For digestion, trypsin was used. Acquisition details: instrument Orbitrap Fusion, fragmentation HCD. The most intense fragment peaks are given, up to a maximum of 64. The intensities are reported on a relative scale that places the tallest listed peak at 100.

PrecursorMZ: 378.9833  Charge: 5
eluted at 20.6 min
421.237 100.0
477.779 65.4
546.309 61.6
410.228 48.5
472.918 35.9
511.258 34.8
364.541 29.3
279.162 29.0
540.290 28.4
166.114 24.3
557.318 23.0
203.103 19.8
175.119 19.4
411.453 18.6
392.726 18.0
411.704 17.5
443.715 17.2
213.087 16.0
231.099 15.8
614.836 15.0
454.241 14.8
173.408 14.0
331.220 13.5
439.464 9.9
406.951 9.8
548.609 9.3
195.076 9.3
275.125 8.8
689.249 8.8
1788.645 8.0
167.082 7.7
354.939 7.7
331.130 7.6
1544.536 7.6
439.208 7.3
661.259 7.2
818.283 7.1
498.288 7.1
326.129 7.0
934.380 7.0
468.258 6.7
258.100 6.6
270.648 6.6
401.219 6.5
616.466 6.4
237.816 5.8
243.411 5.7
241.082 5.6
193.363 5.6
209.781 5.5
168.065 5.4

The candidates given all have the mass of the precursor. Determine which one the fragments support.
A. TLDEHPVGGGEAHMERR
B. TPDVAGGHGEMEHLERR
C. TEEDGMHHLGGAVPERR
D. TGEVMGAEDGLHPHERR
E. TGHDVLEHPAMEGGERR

It is C, TEEDGMHHLGGAVPERR.

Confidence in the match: very strong, 99%
Assignments: y2²⁺ = 166.114, y1 = 175.119, a2 = 203.103, b2-H2O = 213.087, b2 = 231.099, y4-NH3²⁺ = 270.648, internal HH = 275.125, y4²⁺ = 279.162, internal GMH = 326.129, y2 = 331.220, y10³⁺ = 364.541, y7²⁺ = 392.726, y11³⁺ = 410.228, y8²⁺ = 421.237, y13³⁺ = 472.918, y9²⁺ = 477.779, y14³⁺ = 511.258, y4-NH3 = 540.290, y10²⁺ = 546.309, y4 = 557.318, y11²⁺ = 614.836